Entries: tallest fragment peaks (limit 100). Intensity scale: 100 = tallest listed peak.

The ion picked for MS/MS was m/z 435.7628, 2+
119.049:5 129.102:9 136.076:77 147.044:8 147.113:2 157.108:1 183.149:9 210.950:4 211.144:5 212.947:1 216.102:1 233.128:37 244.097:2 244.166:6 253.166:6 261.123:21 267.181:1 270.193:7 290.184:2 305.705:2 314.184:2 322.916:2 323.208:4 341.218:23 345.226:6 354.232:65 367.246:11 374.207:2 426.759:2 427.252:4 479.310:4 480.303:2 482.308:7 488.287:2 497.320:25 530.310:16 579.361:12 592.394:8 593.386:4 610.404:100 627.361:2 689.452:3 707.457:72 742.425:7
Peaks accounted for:
y1 +K: 147.113
y2 +P: 244.166
y3 +P: 341.218
y4 +R: 497.320
y5 +L: 610.404
y5(2+): 305.705
y6 +P: 707.457
y6(2+): 354.232
b2 +YP: 261.123
b3 +L: 374.207
b4 +R: 530.310
b5 +P: 627.361
b5(2+): 314.184
y1-H2O: 129.102
y3-H2O: 323.208
y4-H2O: 479.310
a2: 233.128
prec-H2O(2+): 426.759
prec-NH3(2+): 427.252
int. PL-CO: 183.149
int. PL: 211.144
int. LR: 270.193
int. PLR: 367.246
immonium Y: 136.076
Rank 1: YPLRPPK - 99%
PTMs: none
Chemical formula: C42H67N11O9
Calculated monoisotopic mass: 869.5123 Da
Error: -1.5 ppm
Residues the ladder does not order: none

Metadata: The sample was taken from Homo sapiens. The technique used to fragment the peptides was HCD.